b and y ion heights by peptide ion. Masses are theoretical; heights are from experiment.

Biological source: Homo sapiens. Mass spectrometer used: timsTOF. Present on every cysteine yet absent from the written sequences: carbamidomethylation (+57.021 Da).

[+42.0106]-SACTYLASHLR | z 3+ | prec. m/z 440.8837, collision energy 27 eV
256.651 , 43 = y4 2+
425.262 , 27 = y3
512.294 , 85 = y4
517.224 , 39 = b9 2+
583.331 , 100 = y5
696.415 , 6 = y6
738.313 , 10 = b6

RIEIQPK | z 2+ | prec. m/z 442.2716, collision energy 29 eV
244.166 , 43 = y2
270.192 , 22 = b2
399.235 , 100 = b3
485.308 , 12 = y4
512.319 , 45 = b4
614.351 , 15 = y5
640.378 , 94 = b5
727.435 , 11 = y6
737.430 , 8 = b6

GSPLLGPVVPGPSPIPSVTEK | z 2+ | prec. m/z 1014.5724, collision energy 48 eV
242.114 , 79 = b3
355.198 , 67 = b4
377.203 , 73 = y3
468.282 , 77 = b5
525.303 , 69 = b6
622.356 , 46 = b7
660.356 , 69 = y6
721.424 , 46 = b8
820.493 , 100 = b9
870.493 , 76 = y8
1054.578 , 10 = y10
1111.599 , 12 = y11
1208.652 , 69 = y12
1307.721 , 59 = y13
1503.842 , 67 = y15

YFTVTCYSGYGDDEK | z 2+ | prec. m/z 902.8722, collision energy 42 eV
311.139 , 45 = b2
391.182 , 49 = y3
412.187 , 34 = b3
511.255 , 18 = b4
563.231 , 72 = y5
726.294 , 16 = y6
772.333 , 29 = b6
783.316 , 34 = y7
870.348 , 100 = y8
1022.429 , 21 = b8
1033.411 , 26 = y9
1079.450 , 6 = b9
1193.442 , 47 = y10
1294.489 , 14 = y11
1393.558 , 22 = y12
1494.605 , 22 = y13

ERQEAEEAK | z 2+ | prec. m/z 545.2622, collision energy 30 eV
414.210 , 100 = b3
476.235 , 84 = y4
543.252 , 42 = b4
547.272 , 65 = y5
614.289 , 50 = b5
676.315 , 72 = y6
743.332 , 63 = b6
804.373 , 54 = y7
872.374 , 77 = b7
943.412 , 50 = b8

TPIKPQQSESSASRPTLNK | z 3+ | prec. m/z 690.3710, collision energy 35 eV
261.156 , 32 = y2
312.192 , 32 = b3
408.240 , 74 = y7 2+
440.287 , 44 = b4
487.275 , 39 = y9 2+
766.887 , 74 = y14 2+
815.413 , 100 = y15 2+
879.461 , 87 = y16 2+
886.510 , 43 = y8
904.979 , 38 = b17 2+
936.003 , 61 = y17 2+
973.543 , 43 = y9
1009.531 , 38 = b9
1060.575 , 27 = y10
1189.617 , 44 = y11

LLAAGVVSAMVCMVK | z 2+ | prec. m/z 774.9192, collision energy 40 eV
298.213 , 50 = b3
369.250 , 19 = b4
426.271 , 100 = b5
525.340 , 64 = b6
537.252 , 51 = y4
624.408 , 22 = b7
636.321 , 28 = y5
711.440 , 84 = b8
767.361 , 36 = y6
838.398 , 56 = y7
925.430 , 95 = y8
1024.499 , 65 = y9
1123.567 , 29 = y10
1172.617 , 25 = b12
1180.589 , 25 = y11
1251.626 , 36 = y12
1322.663 , 27 = y13